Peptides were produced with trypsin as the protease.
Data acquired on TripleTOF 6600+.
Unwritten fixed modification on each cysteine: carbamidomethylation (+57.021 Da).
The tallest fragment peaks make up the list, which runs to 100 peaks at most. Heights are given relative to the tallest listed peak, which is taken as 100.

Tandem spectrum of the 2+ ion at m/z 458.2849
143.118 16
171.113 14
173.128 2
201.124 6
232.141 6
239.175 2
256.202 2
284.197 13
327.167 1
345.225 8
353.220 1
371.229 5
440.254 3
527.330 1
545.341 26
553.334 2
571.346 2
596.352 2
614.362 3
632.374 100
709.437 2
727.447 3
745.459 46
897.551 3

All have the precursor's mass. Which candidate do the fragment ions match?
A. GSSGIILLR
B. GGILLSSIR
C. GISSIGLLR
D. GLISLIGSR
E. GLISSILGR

E

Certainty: 0.99
Identified fragments: 232.14 -> y2, 345.23 -> y3, 545.34 -> y5, 632.37 -> y6, 745.46 -> y7, 171.11 -> b2, 284.20 -> b3, 371.23 -> b4, 571.35 -> b6, 527.33 -> y5-H2O, 614.36 -> y6-H2O, 727.45 -> y7-H2O, 353.22 -> b4-H2O, 440.25 -> b5-H2O, 553.33 -> b6-H2O, 143.12 -> a2, 256.20 -> a3, 173.13 -> int. IS-CO, 201.12 -> int. IS